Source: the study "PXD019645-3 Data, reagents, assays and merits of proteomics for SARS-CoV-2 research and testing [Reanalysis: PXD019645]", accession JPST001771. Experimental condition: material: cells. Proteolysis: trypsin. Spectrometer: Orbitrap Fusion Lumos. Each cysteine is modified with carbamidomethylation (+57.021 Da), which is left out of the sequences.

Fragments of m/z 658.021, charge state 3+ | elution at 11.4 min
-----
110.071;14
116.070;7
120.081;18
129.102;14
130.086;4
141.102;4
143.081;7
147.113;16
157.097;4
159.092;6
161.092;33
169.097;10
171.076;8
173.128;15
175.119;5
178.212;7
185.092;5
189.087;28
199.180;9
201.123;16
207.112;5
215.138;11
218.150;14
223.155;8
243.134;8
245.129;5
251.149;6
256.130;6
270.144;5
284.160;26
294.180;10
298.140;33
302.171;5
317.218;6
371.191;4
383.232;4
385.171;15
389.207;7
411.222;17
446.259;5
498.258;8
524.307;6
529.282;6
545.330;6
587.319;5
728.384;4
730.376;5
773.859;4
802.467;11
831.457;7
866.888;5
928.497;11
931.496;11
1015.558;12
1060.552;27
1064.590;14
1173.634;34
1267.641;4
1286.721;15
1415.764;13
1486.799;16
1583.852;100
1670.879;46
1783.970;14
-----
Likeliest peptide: TSLSPAEILEEKEVEVAK (almost certain)
Calculated mass: 1971.0412 Da
Share of listed intensity explained: 73%
Backbone bonds with an ion: 14 of 17
Measured neutral mass: 1971.041 Da
Fragment ions: 129.10 -> y1-H2O; 130.09 -> y1-NH3; 141.10 -> internal-PA-CO; 147.11 -> y1; 157.10 -> internal-SP-CO; 161.09 -> a2; 169.10 -> internal-PA; 171.08 -> b2-H2O; 185.09 -> internal-SP; 189.09 -> b2; 201.12 -> y2-NH3; 215.14 -> internal-EI-CO; 218.15 -> y2; 243.13 -> internal-EI; 256.13 -> internal-SPA; 284.16 -> b3-H2O; 298.14 -> internal-PAE; 302.17 -> b3; 317.22 -> y3; 371.19 -> b4-H2O; 385.17 -> internal-SPAE; 389.21 -> b4; 411.22 -> internal-PAEI; 446.26 -> y4; 524.31 -> internal-PAEIL; 545.33 -> y5; 587.32 -> y10(2+); 802.47 -> y7; 1060.55 -> y9; 1173.63 -> y10; 1286.72 -> y11; 1415.76 -> y12; 1486.80 -> y13; 1583.85 -> y14; 1670.88 -> y15; 1783.97 -> y16